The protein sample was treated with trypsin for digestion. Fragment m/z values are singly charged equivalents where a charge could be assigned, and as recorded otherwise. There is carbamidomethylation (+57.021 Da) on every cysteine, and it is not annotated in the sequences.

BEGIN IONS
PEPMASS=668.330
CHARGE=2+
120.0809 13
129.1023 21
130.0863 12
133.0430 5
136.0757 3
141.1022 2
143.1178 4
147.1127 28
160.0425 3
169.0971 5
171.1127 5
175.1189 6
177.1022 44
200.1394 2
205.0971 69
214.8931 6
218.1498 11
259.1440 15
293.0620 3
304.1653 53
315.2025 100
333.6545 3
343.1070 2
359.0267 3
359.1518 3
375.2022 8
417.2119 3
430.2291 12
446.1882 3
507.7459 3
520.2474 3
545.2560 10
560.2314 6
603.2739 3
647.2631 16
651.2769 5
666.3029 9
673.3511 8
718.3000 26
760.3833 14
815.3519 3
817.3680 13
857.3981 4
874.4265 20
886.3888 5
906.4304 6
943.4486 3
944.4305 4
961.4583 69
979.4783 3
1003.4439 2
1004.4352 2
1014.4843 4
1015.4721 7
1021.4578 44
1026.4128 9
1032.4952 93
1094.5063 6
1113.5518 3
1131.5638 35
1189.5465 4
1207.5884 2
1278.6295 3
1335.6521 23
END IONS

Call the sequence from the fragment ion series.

With m/z 668.330 and charge 2+, the precursor has a neutral mass of 1334.645 Da.

y ladder (C-terminus first), start = water + proton (19.018):
y1 147.1127: +128.0949 = K
y2 218.1498: +71.0371 = A
y3 315.2025: +97.0527 = P
y4 430.2291: +115.0266 = D
y5 545.2560: +115.0269 = D
y6 673.3511: +128.0951 = K
y7 760.3833: +87.0322 = S
y8 874.4265: +114.0432 = N
y9 961.4583: +87.0318 = S
y10 1032.4952: +71.0369 = A
y11 1131.5638: +99.0686 = V
y12 1278.6295: +147.0657 = F
Intact peptide (MH+) less the final y ion: 57.02 = G

b-ion ladder, read starting at the N-terminus, from a single proton (1.007):
b2 205.0971: +204.0898 = possibly F + G (order not shown)
b3 304.1653: +99.0682 = V
b4 375.2022: +71.0369 = A
b 906.4304: +531.2282 = a gap, not read here
b 1021.4578: +115.0274 = D
b 1189.5465: +168.0887 = possibly A + P (order not shown)
What is left from the last b ion to MH+ less water: 128.10 = K

The assignment is GFVASNSKDDPAK, and calculation gives its mass as 1334.647 Da.

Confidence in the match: 99%
Annotated peaks:
y3: 315.20
y10: 1032.50
b2: 205.10
y9: 961.46
b3: 304.17
b10: 1021.46
a2: 177.10
y11: 1131.56
y1: 147.11
parent: 1335.65
y1-H2O: 129.10
y8: 874.43
y7: 760.38
Imm-F: 120.08
y4: 430.23
y1-NH3: 130.09
y2: 218.15
y5: 545.26
b4: 375.20
y6: 673.35
y10-NH3: 1015.47
b9: 906.43
int(VA): 171.11
int(PA): 169.10
y9-NH3: 944.43
y10-H2O: 1014.48
y8-NH3: 857.40
b12: 1189.55
int(VA-CO): 143.12
int(SKDD): 446.19
y9-H2O: 943.45
y10-H2O^2+: 507.75
y11-H2O: 1113.55
int(SNSK): 417.21
y12: 1278.63
b10-H2O: 1003.44
b10-NH3: 1004.44
y2-H2O: 200.14
int(PA-CO): 141.10